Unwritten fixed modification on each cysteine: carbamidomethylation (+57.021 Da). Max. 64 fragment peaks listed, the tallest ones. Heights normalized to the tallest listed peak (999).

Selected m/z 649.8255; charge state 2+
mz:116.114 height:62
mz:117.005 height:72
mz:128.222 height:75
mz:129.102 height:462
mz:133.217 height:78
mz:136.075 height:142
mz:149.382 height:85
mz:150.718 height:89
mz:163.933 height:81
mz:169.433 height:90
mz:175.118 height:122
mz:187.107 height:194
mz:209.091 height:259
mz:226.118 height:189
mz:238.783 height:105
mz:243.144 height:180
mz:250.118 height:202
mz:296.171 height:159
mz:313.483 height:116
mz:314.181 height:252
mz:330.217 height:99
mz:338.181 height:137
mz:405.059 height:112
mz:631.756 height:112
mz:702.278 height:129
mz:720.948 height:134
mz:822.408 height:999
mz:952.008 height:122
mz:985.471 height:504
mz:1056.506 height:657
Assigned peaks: 136.075 (Imm-Y), 175.118 (y1), 226.118 (b2-17), 243.144 (b2), 296.171 (b3-18), 314.181 (b3), 822.408 (y7), 985.471 (y8), 1056.506 (y9)
Interpretation: NKAYPNTYATR
ID confidence: 0.90
Alternatives: none
Molecular formula: C57H87N17O18
Precursor mass error: -3.9 ppm
Intensity explained: 53%
Bonds covered: 4 of 10
From protein: Peptidoglycan-binding LysM (Fjoh_2379, A5FHB6)
Measured neutral mass: 1297.636 Da
Residues whose order the peaks leave open: N1-K2, P5-T10

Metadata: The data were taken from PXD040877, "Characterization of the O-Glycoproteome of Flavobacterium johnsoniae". The specimen is from Flavobacterium johnsoniae UW101. Experimental condition: strain: UW101; extract: SDS-PAGE gel bands, trypsin digest. Digestion enzyme: trypsin. Data were collected on Orbitrap Fusion Lumos.